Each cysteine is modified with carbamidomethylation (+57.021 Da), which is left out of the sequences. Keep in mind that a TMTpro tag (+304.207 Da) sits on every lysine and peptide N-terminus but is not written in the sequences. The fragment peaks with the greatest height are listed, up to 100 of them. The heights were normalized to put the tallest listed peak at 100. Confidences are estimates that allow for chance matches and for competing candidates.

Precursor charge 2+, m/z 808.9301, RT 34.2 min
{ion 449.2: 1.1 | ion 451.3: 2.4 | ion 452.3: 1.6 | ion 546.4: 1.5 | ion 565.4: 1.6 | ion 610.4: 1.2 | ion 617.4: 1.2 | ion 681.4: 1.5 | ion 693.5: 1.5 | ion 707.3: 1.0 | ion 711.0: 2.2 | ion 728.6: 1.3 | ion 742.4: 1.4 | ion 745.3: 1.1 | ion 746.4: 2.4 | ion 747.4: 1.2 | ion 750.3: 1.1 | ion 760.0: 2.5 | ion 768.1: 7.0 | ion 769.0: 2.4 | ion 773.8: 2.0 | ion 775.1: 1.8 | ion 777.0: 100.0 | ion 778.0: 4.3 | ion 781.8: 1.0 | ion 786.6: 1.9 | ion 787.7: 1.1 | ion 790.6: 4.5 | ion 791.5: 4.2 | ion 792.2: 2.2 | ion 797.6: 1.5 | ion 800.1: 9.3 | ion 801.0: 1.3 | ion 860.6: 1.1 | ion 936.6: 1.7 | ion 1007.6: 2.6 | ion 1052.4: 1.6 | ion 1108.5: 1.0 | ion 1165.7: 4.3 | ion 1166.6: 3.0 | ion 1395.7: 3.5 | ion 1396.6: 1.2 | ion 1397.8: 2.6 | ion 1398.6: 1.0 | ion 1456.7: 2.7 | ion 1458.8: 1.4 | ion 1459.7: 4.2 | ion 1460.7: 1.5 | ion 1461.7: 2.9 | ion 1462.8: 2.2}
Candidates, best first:
* M[+15.9949]GTAENQNK (0.90)
Formula: C54[13C]14H115N15[15N]4O23S
Monoisotopic mass: 1615.8485 Da
Precursor mass error: -1.8 ppm
Share of listed intensity explained: 15%
Cleavages seen: 6 of 8
Stretches of unproven order: G2-T3, E5-N6
Identified fragments: y1 451.3, y2 565.4, y3 693.5, y6 1007.6, y8 1165.7, b4 681.4, b8 1166.6, y4-NH3 790.6, p-H2O++ 800.1

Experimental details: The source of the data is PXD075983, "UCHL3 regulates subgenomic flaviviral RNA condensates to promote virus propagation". Sample organism: Homo sapiens. Sample conditions: strain: HEK293; material: streptavidin pulldown of cell lysate; extract: biotinylated proteins (BASU proximity labelling, streptavidin enrichment); mixed conditions: ZIKV sfRNA-BoxB or control RNA motif, Zika virus or mock infection. Cleaved with trypsin. Note that the data were acquired on Q Exactive HF with CID fragmentation. Fragment tolerance: 0.5 m/z.